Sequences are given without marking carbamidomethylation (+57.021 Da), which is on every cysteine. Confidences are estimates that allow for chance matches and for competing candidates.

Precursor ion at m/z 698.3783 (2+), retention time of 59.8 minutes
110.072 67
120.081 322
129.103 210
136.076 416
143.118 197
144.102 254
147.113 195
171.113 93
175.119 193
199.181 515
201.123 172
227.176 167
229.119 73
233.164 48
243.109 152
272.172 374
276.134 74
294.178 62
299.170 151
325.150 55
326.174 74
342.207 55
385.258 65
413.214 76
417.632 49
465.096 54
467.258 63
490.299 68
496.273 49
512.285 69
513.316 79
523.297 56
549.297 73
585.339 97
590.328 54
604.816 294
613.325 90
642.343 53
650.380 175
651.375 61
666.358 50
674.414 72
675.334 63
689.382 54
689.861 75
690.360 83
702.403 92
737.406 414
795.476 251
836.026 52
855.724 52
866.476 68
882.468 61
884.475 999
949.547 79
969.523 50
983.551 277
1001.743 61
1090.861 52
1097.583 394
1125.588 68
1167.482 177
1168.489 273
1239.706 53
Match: GLQNVFSHQLPR
How sure: 99%
Formula: C62H98N20O17; Calculated mass: 1394.7419 Da; Intensity explained: 51%; Cleavages seen: 10 of 11; Observed mass: 1394.742 Da; Stretches of unproven order: G1-L2
Assigned peaks: imm. H at 110.072, imm. F at 120.081, a2 at 143.118, b2 at 171.113, y1 at 175.119, int. QN at 243.109, y2 at 272.172, b3 at 299.170, y3 at 385.258, b4 at 413.214, b5 at 512.285, y4 at 513.316, y9^2 at 549.297, y10-17^2 at 604.816, y10^2 at 613.325, y5 at 650.380, precursor-18^2 at 689.382, precursor-17^2 at 689.861, precursor-17^2 isotope at 690.360, y6 at 737.406, y7 at 884.475, y8 at 983.551, y9 at 1097.583

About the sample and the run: The sample was sourced from Homo sapiens. MS2 fragmentation method: HCD.